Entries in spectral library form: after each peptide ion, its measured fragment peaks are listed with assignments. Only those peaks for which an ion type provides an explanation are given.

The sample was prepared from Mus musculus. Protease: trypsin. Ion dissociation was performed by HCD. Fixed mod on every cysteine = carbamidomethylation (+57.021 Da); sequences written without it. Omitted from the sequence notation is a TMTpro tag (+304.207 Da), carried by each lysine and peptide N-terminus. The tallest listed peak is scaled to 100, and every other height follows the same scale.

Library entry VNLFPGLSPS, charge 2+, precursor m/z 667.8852
120.08(18.9%) imm F
155.08(13.8%) internal PG
185.09(10.8%) y2-H2O+
201.12(2.0%) internal LS
203.10(77.4%) y2+
258.14(3.2%) internal GLS
268.17(7.8%) internal PGL
272.12(4.2%) y3-H2O+
290.13(16.1%) y3+
305.21(1.9%) intact tag
355.20(17.3%) internal PGLS
376.29(2.5%) a1+
404.28(12.8%) b1+
452.25(1.1%) internal PGLSP
518.33(20.8%) b2+
539.28(4.0%) y6-H2O+
557.29(14.4%) y6+
603.41(10.5%) a3+
631.41(58.5%) b3+
750.48(21.7%) a4+
761.45(2.7%) b4-NH3+
778.48(100.0%) b4+
875.53(1.2%) b5+
932.55(20.5%) b6+
1017.64(5.6%) a7+
1045.64(12.3%) b7+
1104.67(2.8%) a8+
1114.66(4.9%) b8-H2O+
1132.67(14.4%) b8+
How sure: confident, 99%

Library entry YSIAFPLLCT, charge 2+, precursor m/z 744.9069
120.08(28.3%) imm F
183.15(18.8%) internal PL-CO
211.14(24.4%) internal PL
246.13(2.3%) internal LC-CO
262.09(10.9%) y2-H2O+
274.12(11.2%) internal LC
280.10(19.5%) y2+
324.23(8.4%) internal PLL
375.17(1.5%) y3-H2O+
393.18(3.9%) y3+
468.28(8.9%) b1+
484.26(3.5%) internal PLLC
555.31(14.8%) b2+
603.32(10.7%) y5+
640.40(4.8%) a3+
650.38(6.2%) b3-H2O+
668.39(25.8%) b3+
711.44(2.1%) a4+
739.43(80.6%) b4+
750.39(2.2%) y6+
858.51(11.9%) a5+
868.49(2.2%) b5-H2O+
886.50(100.0%) b5+
983.55(4.4%) b6+
1096.64(26.0%) b7+
1181.72(2.6%) a8+
1209.71(4.5%) b8+
How sure: confident, 99%

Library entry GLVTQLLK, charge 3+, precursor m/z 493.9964
183.11(3.4%) internal VT-H2O
201.12(1.0%) internal VT
212.10(12.2%) internal TQ-H2O
214.15(2.6%) internal QL-CO
230.11(20.4%) internal TQ
242.15(1.7%) internal QL
282.71(4.6%) y2++
305.21(3.5%) intact tag
343.20(1.7%) internal TQL
362.24(6.5%) b1+
447.33(4.1%) a2+
451.32(100.0%) y1+
475.32(49.8%) b2+
546.39(4.9%) a3+
564.40(91.2%) y2+
574.39(75.1%) b3+
647.44(1.3%) a4+
657.43(20.6%) b4-H2O+
675.44(25.9%) b4+
677.49(28.9%) y3+
775.50(5.0%) a5+
785.48(10.6%) b5-H2O+
788.52(5.8%) y4-NH3+
803.49(61.0%) b5+
805.55(3.0%) y4+
888.59(1.5%) y5-H2O+
899.55(1.3%) b6-NH3+
916.58(11.5%) b6+
How sure: confident, 99%

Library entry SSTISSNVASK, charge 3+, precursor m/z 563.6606
147.08(3.3%) internal SS-CO
157.06(7.2%) internal SS-H2O
175.07(7.2%) internal SS
186.12(9.1%) internal NV-CO
201.12(2.6%) internal IS
202.08(13.0%) internal SN
214.12(3.5%) internal NV
271.10(6.0%) internal SSN-H2O
289.11(10.8%) internal SSN
301.15(3.2%) internal SNV
305.21(8.7%) intact tag
392.25(6.3%) b1+
451.32(34.4%) y1+
461.27(3.0%) b2-H2O+
479.28(10.9%) b2+
538.35(88.7%) y2+
552.33(4.5%) a3+
580.33(92.6%) b3+
591.38(9.2%) y3-H2O+
609.39(100.0%) y3+
665.42(11.4%) a4+
675.40(9.5%) b4-H2O+
693.41(60.7%) b4+
708.46(9.9%) y4+
762.43(14.4%) b5-H2O+
780.44(23.9%) b5+
839.48(2.5%) a6+
849.46(26.7%) b6-H2O+
867.47(14.7%) b6+
953.53(5.2%) a7+
963.51(7.0%) b7-H2O+
981.52(34.0%) b7+
How sure: confident, 99%